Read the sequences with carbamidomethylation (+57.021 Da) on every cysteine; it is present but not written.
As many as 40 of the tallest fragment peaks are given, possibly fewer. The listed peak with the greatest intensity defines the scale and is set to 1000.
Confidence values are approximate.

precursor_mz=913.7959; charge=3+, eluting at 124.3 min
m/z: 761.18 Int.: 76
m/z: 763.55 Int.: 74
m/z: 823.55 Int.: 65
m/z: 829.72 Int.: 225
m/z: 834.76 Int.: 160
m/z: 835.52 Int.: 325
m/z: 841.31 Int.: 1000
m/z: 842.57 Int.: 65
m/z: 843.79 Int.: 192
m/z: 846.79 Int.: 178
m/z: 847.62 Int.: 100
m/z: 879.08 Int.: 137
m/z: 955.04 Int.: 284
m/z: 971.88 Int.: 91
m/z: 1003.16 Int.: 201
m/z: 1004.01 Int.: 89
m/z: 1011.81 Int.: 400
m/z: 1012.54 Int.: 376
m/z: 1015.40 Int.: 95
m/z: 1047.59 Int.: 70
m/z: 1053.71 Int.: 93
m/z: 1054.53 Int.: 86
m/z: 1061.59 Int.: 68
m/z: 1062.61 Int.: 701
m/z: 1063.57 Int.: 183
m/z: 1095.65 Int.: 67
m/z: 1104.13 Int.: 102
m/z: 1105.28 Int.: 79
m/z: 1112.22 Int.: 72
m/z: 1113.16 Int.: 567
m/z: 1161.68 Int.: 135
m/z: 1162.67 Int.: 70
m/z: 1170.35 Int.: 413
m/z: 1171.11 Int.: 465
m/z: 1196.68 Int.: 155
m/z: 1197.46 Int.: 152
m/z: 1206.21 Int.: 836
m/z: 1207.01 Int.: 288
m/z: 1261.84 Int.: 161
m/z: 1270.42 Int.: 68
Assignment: SLQADTTNTDTALTTLEEALAEK[Label:13C(6)15N(2)]ER[Label:13C(6)15N(4)] (prob. 90%)
Molecular formula: C100[13C]12H189N25[15N]6O47; Precursor mass error: +3.0 ppm; Share of listed intensity explained: 45%; Backbone bonds with an ion: 10 of 24; Organism: Homo sapiens; Precursor neutral mass: 2738.366 Da; Order taken from the database: S1-L2, T9-D10, T11-A12, L13-A19, L20-R25
Marked peaks: y6 763.55; y13^2 761.18; y17^2 955.04; y18^2 1011.81; y19^2 1062.61; y20^2 1113.16; y21^2 1170.35; y22^2 1206.21; y23^2 1270.42; b10 1047.59; y18-H2O^2 1003.16; y19-H2O^2 1053.71; y20-H2O^2 1104.13; y21-H2O^2 1161.68

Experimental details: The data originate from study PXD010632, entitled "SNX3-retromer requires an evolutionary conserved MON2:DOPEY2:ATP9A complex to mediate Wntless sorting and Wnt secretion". The analysed material came from Homo sapiens. The study identifies interaction partners of the retromer-associated sorting nexin SNX3 in human cells to understand how SNX3-retromer sorts the Wnt chaperone Wntless. GFP, GFP-SNX3 and GFP-SNX12 expressing RPE-1 cells were SILAC-labelled, immunoisolated with GFP traps, pooled and analysed together in one multiplexed LC-MS/MS dataset. SILAC-labelled (light/medium/heavy) RPE-1 cells lysed in NP40 buffer; GFP nanotrap immunoisolation; pooled beads eluted in LDS buffer; SDS-PAGE separation; LC-MS/MS on LTQ Orbitrap Velos. Sample conditions: strain: RPE-1; material: cell lysate; extract: GFP nanotrap immunoprecipitation; silac channels: GFP (light), GFP-SNX3 (medium), GFP-SNX12 (heavy). The enzyme used for digestion was trypsin. Setup: LTQ Orbitrap Velos, CID. The fragment scans are low resolution (about ±0.5 m/z).